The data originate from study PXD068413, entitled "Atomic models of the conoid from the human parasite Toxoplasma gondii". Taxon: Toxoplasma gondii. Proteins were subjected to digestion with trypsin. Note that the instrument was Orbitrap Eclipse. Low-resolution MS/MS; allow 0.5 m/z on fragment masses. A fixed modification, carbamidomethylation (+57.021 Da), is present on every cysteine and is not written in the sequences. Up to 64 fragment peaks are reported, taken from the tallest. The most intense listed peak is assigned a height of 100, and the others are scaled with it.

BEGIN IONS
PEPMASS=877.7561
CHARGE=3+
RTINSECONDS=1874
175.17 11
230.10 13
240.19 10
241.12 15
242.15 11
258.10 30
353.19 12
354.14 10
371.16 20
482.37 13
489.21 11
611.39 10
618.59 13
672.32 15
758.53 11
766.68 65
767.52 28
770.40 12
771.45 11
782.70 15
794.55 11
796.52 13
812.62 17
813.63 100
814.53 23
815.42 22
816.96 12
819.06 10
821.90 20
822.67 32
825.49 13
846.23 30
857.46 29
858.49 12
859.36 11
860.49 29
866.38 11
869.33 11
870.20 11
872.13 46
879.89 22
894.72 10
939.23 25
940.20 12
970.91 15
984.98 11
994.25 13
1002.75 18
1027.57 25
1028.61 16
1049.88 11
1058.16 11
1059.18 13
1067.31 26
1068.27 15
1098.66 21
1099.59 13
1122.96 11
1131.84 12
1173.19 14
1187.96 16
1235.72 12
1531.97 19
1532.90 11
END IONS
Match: QELQEQSEQPQAHAGLGGAGAGPSAGR
How sure: 0.99
Bond coverage: 11 of 26
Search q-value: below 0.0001
Source protein: Leucine rich repeat protein (TGME49_313370, A0A125YQX7)
Residues: 1461-1487
Protein's organism: Toxoplasma gondii
Order not shown by the fragments: Q1-E2, Q6-Q9, P10-A12, G15-L16, G17-A19, G20-G26
Annotation: 175.17 -> y1; 230.10 -> a2; 240.19 -> b2-H2O; 241.12 -> b2-NH3; 258.10 -> b2; 353.19 -> b3-H2O; 371.16 -> b3; 618.59 -> y15²⁺; 672.32 -> y8; 758.53 -> b13-H2O²⁺; 766.68 -> y18²⁺; 822.67 -> b15-H2O²⁺; 825.49 -> b7-H2O; 857.46 -> y11; 858.49 -> y11+i; 872.13 -> parent-H2O³⁺; 1002.75 -> y22²⁺; 1027.57 -> y13; 1028.61 -> y13+i; 1058.16 -> y23-H2O²⁺; 1067.31 -> y23²⁺; 1098.66 -> y14; 1099.59 -> y14+i; 1187.96 -> y25²⁺; 1235.72 -> y15